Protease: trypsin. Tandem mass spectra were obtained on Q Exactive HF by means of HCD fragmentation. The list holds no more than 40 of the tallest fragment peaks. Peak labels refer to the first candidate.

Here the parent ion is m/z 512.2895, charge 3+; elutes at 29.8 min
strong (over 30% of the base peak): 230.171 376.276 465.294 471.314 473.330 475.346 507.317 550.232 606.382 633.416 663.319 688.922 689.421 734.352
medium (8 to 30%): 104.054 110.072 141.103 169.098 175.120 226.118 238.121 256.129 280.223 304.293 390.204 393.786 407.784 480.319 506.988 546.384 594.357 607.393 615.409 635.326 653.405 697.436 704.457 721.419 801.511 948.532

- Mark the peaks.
  376.276 y1, 734.352 b4, 230.171 intact tag, 475.346 y2, 663.319 b3, 550.232 b2, 633.416 y4, 801.511 y6, 238.121 int(PAS-H2O), 704.457 y5, 546.384 y3, 615.409 y4-H2O, 635.326 a3, 256.129 int(PAS), 390.204 b1

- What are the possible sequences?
  [+229.1629]-C[+57.0215]C[+57.0215]LAPASAVK[+229.1629] (99%)